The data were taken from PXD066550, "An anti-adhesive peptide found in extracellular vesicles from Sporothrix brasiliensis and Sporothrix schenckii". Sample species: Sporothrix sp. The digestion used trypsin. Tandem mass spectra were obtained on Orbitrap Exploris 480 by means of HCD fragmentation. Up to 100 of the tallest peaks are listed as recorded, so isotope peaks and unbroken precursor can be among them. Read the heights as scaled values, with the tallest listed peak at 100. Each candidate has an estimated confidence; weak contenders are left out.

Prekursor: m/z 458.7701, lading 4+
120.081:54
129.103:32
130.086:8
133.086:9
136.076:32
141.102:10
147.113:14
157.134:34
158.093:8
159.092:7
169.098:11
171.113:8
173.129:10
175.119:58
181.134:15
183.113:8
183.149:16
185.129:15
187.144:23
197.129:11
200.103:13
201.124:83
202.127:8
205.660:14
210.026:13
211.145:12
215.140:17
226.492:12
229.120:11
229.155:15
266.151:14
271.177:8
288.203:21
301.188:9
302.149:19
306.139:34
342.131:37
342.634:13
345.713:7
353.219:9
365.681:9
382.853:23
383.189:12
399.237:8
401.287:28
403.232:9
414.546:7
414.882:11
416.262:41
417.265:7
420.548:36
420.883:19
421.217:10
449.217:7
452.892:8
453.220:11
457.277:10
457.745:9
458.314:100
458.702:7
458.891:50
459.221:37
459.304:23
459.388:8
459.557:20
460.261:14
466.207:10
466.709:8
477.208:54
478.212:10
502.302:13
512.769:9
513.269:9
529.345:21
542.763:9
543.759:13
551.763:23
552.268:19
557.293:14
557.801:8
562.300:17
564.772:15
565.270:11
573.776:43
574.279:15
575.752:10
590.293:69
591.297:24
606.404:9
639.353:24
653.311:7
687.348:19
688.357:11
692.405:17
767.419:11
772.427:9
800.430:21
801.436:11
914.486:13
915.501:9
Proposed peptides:
1. LKVPPALAQFQHVLDR - 0.99
Chemical formula: C85H138N24O21 | Intensity explained: 13%
Peak identities:
| m/z | ion |
|---|---|
| 175.119 | y1 |
| 120.081 | imm(F) |
| 639.353 | y5 |
| 557.293 | y9^2+ |
| 914.486 | y7 |
| 502.302 | y4 |
| 211.145 | b4-NH3^2+ |
| 767.419 | y6 |
| 512.769 | y8-H2O^2+ |
| 513.269 | y8-H2O^2+ isotope |
| 403.232 | y3 |
| 606.404 | b6 |
| 158.093 | y1-NH3 |